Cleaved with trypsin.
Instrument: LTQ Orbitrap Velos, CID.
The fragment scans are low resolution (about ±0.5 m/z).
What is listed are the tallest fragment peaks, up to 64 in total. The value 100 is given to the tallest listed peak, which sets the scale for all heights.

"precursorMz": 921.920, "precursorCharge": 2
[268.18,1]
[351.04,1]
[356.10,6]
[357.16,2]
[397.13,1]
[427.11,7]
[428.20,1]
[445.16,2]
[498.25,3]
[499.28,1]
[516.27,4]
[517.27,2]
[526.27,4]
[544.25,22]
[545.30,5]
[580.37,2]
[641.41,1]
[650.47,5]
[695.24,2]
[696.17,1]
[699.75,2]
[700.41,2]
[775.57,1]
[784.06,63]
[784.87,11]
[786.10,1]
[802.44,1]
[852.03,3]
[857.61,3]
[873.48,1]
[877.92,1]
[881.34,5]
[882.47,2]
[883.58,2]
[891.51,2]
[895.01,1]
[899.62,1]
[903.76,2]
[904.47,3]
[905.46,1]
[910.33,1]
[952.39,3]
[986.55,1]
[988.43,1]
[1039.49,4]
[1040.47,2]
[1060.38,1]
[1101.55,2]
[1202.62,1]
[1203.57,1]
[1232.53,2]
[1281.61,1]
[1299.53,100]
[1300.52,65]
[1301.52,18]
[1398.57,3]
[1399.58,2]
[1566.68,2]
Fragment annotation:
356.10 b3-H2O
357.16 b3-H2O iso1
427.11 b4-H2O
428.20 b4-H2O iso1
445.16 b4
516.27 a5
526.27 b5-H2O
544.25 b5
545.30 b5 iso1
650.47 y11 2+
695.24 y6
696.17 y6 iso1
699.75 y12 2+
784.06 y14 2+
857.61 y15 2+
881.34 y7
882.47 y7 iso1
952.39 y8
1039.49 y9
1040.47 y9 iso1
1299.53 y11
1300.52 y11 iso1
1398.57 y12
1399.58 y12 iso1
Proposed sequence: EFPAVPYSAWDFNDGK
ID confidence: 99%
PTMs: none; Calculated monoisotopic mass: 1841.8261 Da; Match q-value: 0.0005; Neutral mass: 1841.825 Da